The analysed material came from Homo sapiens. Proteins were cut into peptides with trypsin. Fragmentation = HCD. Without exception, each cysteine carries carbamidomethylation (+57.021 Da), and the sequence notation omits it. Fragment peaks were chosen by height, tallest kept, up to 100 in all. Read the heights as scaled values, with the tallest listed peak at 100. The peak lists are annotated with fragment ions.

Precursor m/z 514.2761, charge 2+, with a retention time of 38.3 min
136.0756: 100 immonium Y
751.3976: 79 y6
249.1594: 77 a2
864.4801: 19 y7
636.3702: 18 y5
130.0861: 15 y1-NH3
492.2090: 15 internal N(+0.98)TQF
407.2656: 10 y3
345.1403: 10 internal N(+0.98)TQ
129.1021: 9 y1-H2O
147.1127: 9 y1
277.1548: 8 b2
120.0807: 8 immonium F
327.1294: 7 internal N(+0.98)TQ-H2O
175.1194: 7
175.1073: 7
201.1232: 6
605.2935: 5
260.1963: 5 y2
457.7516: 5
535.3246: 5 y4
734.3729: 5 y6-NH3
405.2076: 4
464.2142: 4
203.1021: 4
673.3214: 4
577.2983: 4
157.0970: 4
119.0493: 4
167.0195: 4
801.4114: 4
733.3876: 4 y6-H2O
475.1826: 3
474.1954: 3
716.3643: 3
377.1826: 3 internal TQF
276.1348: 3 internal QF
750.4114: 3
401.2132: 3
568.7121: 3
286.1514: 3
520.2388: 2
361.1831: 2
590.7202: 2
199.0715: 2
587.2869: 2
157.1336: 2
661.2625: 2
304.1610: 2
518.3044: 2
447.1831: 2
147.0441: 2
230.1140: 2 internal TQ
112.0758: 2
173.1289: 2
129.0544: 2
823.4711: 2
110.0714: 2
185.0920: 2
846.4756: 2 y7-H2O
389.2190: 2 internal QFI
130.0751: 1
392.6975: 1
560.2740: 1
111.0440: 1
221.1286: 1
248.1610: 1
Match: YLN(+0.98)TQFIK
Chance of being right: 99%
Modifications: deamidation on N3
Chemical formula: C49H74N10O14
Error: -0.9 ppm
Share of listed intensity explained: 77%
Bond coverage: 7 of 7
From protein: Cullin-2 (CUL2, Q13617)
Protein positions: 107-114
Precursor neutral mass: 1026.538 Da
Stretches of unproven order: none